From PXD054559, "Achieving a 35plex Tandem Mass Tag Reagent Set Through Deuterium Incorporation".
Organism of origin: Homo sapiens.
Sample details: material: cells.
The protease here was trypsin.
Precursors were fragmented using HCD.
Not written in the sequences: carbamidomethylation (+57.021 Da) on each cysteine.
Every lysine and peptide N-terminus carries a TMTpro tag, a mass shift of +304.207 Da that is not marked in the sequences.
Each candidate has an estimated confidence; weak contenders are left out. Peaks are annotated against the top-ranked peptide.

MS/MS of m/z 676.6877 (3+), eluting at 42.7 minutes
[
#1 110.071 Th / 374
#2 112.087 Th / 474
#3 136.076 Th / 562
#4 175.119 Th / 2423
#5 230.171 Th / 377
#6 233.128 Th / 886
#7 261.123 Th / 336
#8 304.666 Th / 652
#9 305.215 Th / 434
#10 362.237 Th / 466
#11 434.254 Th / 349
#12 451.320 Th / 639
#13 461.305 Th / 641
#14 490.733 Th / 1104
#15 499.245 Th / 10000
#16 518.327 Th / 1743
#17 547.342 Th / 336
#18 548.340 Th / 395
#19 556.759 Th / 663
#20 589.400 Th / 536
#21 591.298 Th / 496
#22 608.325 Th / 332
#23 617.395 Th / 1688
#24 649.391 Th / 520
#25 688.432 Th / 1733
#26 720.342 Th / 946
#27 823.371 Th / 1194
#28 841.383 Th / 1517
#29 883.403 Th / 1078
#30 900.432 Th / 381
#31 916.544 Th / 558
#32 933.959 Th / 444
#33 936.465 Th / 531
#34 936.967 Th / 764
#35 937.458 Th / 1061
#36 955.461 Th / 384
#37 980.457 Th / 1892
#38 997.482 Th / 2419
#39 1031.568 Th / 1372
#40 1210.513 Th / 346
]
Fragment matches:
112.09: immonium R-NH3
136.08: immonium Y
175.12: y1
233.13: int. PY-CO
261.12: int. PY
304.67: y4++
305.22: cleaved tag
362.24: b1
461.31: b2
490.73: y7-NH3++
499.25: y7++
518.33: b3
556.76: y8++
589.40: a4
591.30: y4-NH3
608.33: y4
617.40: b4
688.43: b5
720.34: y5-NH3
823.37: int. PYENYR
883.40: y6-NH3
900.43: y6
916.54: b7
980.46: y7-NH3
997.48: y7
1031.57: b8
1210.51: y9-NH3
Putative peptide: GVGVALDDPYENYRR [99%]
Molecular formula: C83[13C]7H139N23[15N]2O28
Error: +0.8 ppm
Bonds covered: 10 of 14
Measured neutral mass: 2027.041 Da
Residues the ladder does not order: L6-D7, Y10-E11, N12-R14